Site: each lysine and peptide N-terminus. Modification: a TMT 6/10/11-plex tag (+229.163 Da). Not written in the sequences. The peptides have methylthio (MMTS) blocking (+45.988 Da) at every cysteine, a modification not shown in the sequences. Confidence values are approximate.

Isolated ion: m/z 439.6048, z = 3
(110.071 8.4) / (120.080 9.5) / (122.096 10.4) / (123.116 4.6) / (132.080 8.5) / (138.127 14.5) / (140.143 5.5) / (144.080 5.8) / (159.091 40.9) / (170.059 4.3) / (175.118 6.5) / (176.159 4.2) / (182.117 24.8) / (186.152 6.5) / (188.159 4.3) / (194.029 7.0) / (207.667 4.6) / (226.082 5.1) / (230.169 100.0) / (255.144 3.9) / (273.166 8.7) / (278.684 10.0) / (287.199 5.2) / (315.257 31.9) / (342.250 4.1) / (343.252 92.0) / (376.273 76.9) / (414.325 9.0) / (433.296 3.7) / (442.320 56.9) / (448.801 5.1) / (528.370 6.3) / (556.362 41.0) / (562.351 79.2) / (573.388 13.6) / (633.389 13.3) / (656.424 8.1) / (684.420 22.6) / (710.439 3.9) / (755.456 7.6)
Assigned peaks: 376.273 is y1, 562.351 is y2, 633.389 is y3, 343.252 is b1, 442.320 is b2, 556.362 is b3, 684.420 is b4, 755.456 is b5, 273.166 is y2-NH3++, 315.257 is a1, 414.325 is a2, 528.370 is a3, 656.424 is a4, 159.091 is imm. W, 230.169 is whole tag
Candidate sequences:
  LVNQAWK, confident, 99%
Molecular formula: C56[13C]8H103N13[15N]2O14 | Precursor error: -7.0 ppm | Bond coverage: 6 of 6 | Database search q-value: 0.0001 | Precursor neutral mass: 1315.793 Da | Residues the ladder does not order: none

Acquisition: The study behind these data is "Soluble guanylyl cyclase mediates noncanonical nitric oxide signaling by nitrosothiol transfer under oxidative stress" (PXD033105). Species in the dataset: Mus musculus and Rattus norvegicus. enzyme=trypsin. Instrument = Q Exactive HF.